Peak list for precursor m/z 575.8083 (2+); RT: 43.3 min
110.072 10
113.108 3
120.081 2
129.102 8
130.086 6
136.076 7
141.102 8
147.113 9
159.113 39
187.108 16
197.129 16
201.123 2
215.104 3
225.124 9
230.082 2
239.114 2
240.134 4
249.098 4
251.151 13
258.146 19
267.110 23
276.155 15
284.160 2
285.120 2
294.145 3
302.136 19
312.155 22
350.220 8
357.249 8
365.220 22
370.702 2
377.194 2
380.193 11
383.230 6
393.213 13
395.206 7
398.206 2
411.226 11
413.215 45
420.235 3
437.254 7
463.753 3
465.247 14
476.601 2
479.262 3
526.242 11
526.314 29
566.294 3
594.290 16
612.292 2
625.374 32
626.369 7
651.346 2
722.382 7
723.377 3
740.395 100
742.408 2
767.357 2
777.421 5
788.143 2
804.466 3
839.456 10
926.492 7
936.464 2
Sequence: [-17.0265]-QLSVDVLHEK
P(correct): 0.99
Modified residues: cyclisation to pyroglutamate on the N-terminus | Formula: C51H83N13O17 | Theoretical neutral mass: 1149.6030 Da | Precursor error: -0.8 ppm | Explained intensity: 77%
What each peak is: 147.113 -> y1; 276.155 -> y2; 413.215 -> y3; 625.374 -> y5; 740.395 -> y6; 370.702 -> y6++; 839.456 -> y7; 420.235 -> y7++; 926.492 -> y8; 463.753 -> y8++; 225.124 -> b2; 312.155 -> b3; 411.226 -> b4; 129.102 -> y1-H2O; 130.086 -> y1-NH3; 258.146 -> y2-H2O; 395.206 -> y3-H2O; 722.382 -> y6-H2O; 723.377 -> y6-NH3; 294.145 -> b3-H2O; 393.213 -> b4-H2O; 197.129 -> a2; 284.160 -> a3; 383.230 -> a4; 159.113 -> SV-CO internal; 187.108 -> SV internal; 201.123 -> LS internal; 215.104 -> VD internal; 239.114 -> HE-CO internal; 249.098 -> HE-H2O internal; 251.151 -> LH internal; 267.110 -> HE internal; 302.136 -> SVD internal; 350.220 -> VLH internal; 380.193 -> LHE internal; 465.247 -> DVLH internal; 479.262 -> VLHE internal; 110.072 -> H immonium

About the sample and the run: The sample was sourced from Homo sapiens. The peptide ions were fragmented by HCD.